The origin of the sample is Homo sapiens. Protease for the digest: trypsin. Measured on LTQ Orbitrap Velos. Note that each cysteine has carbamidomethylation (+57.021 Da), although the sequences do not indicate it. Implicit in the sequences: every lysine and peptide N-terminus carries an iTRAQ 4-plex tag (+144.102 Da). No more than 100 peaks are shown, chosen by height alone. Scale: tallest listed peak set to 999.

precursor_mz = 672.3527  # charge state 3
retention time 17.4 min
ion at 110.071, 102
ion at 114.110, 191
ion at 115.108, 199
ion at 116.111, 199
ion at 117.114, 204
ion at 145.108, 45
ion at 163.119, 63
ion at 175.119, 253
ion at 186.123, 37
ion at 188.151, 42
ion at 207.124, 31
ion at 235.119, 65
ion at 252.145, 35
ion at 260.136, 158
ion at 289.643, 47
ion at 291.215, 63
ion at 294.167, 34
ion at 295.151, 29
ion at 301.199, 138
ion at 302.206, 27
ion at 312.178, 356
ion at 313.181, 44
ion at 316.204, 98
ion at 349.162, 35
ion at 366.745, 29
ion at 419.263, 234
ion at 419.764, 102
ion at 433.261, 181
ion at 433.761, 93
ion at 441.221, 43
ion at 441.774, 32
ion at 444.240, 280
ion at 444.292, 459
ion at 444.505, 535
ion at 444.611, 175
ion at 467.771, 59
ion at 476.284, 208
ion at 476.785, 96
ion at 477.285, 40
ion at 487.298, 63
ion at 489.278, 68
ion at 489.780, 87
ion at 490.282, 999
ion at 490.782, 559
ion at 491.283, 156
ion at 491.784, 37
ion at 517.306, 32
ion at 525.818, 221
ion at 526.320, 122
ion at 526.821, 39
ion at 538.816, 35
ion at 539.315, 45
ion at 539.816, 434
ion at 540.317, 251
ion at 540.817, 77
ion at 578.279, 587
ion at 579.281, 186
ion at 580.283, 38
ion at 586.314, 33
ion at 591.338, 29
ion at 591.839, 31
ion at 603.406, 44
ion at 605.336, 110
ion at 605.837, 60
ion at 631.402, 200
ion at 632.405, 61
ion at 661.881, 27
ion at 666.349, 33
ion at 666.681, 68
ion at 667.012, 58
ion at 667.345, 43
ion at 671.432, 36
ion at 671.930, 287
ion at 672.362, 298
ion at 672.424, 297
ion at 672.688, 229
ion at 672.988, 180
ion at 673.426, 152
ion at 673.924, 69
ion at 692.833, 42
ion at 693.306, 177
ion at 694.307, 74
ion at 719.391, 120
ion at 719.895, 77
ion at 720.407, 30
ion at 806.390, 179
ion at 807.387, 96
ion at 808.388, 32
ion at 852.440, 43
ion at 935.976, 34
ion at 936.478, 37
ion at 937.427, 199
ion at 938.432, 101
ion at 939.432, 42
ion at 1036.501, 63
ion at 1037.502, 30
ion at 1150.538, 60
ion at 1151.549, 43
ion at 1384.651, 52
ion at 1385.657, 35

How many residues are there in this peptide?
14 residues.

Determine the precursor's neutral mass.
(m/z − 1.00728) × 3 = 2014.036 Da.

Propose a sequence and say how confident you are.
DVKPHNVMIDHEHR
Reliability: high, 99%

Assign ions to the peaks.
110.07: imm H; 114.11: reporter ion; 115.11: reporter ion; 116.11: reporter ion; 117.11: reporter ion; 145.11: whole tag; 175.12: y1; 207.12: int PH-CO; 235.12: int PH; 260.14: b1; 289.64: y4++; 294.17: y2-H2O; 295.15: y2-NH3; 312.18: y2; 313.18: y2 M+1; 316.20: b3++; 349.16: int PHN; 433.26: b5++; 433.76: b5++ M+1; 441.22: y3; 490.28: b6++; 490.78: b6++ M+1; 491.28: b6++ M+2; 491.78: b6++ M+3; 539.82: b7++; 540.32: b7++ M+1; 540.82: b7++ M+2; 578.28: y4; 579.28: y4 M+1; 580.28: y4 M+2; 603.41: a3; 605.34: b8++; 605.84: b8++ M+1; 631.40: b3; 632.41: b3 M+1; 661.88: b9++; 666.35: precursor-H2O+++; 666.68: precursor-NH3+++; 667.01: precursor-NH3+++ M+1; 667.35: precursor-NH3+++ M+2; 692.83: y11++; 693.31: y5; 694.31: y5 M+1; 719.39: b10++; 719.90: b10++ M+1; 806.39: y6; 807.39: y6 M+1; 808.39: y6 M+2; 852.44: b12++; 937.43: y7; 938.43: y7 M+1; 939.43: y7 M+2; 1036.50: y8; 1037.50: y8 M+1; 1150.54: y9; 1151.55: y9 M+1; 1384.65: y11; 1385.66: y11 M+1

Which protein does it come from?
Casein kinase II subunit alpha (CSNK2A1, P68400), residues 156 to 169 (other genes whose proteins hold it: 1).